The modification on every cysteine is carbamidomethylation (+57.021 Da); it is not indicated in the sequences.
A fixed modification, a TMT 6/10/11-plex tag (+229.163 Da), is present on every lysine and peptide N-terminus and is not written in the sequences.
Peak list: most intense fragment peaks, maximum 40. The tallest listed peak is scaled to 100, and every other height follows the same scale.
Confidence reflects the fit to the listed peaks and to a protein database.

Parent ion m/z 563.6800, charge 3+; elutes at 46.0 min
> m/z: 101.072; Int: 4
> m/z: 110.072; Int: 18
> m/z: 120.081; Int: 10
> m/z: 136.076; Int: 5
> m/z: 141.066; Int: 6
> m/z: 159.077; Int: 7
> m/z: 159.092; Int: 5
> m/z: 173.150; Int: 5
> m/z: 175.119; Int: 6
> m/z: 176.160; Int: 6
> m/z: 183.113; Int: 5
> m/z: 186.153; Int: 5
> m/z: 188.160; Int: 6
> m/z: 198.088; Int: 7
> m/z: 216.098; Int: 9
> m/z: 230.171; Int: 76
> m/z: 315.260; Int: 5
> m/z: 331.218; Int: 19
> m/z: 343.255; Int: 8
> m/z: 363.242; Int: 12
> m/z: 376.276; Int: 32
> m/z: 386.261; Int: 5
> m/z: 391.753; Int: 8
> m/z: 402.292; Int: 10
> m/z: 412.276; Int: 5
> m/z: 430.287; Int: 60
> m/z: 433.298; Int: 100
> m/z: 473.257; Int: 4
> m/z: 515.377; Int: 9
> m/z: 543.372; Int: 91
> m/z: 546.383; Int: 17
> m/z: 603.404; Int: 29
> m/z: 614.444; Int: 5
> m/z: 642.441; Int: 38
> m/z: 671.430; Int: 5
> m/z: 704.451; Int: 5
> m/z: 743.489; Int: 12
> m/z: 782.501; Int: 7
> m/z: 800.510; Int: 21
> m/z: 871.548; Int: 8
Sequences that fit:
1. TVIVTGANTGIGK (prob. 90%)
Modifications: only the fixed ones; Elemental formula: C69[13C]8H135N17[15N]2O22; Share of listed intensity explained: 83%; Protein: Retinol dehydrogenase 13 (Rdh13, Q8CEE7); Residues: 40-52
What each peak is: y2+ at 433.298, b3+ at 543.372, intact tag at 230.171, b2+ at 430.287, b4+ at 642.441, y1+ at 376.276, y4+ at 603.404, b6+ at 800.510, b1+ at 331.218, y3+ at 546.383, b5+ at 743.489, a2+ at 402.292, int(NT) at 216.098, a3+ at 515.377, b7+ at 871.548, int(TG) at 159.077, int(NT-H2O) at 198.088, b6-H2O+ at 782.501, int(TG-H2O) at 141.066, y5+ at 704.451, b2-H2O+ at 412.276, a4+ at 614.444

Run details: Source species: Mus musculus. The sample: material: skeletal muscle. Proteins were subjected to digestion with trypsin. Data acquired on Q Exactive HF.